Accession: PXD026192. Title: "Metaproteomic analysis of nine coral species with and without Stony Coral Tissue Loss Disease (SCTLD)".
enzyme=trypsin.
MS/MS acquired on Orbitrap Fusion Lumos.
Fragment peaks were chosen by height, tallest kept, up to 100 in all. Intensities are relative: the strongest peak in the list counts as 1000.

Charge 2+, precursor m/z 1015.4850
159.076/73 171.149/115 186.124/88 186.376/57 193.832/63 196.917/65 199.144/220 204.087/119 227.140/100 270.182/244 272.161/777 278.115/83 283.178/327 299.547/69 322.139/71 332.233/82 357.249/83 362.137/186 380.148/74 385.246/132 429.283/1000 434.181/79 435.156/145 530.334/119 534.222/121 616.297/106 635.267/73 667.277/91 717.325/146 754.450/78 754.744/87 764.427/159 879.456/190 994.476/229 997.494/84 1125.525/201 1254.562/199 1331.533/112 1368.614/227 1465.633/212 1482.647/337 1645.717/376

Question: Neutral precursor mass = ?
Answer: The m/z less the proton mass (1.00728), all multiplied by 2, is 2028.955 Da.

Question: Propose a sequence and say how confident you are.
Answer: TGIIYNNEMDDFSTPGKK
Conf.: confident

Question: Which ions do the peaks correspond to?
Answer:
  429.283 y4
  272.161 b3
  1645.717 y14
  1482.647 y13
  283.178 int(PGK)
  994.476 y9
  1368.614 y12
  1465.633 y13-NH3
  1125.525 y10
  1254.562 y11
  879.456 y8
  764.427 y7
  385.246 b4
  530.334 y5
  186.124 int(GK)
  357.249 a4
  278.115 int(YN)
  332.233 y3
  159.076 b2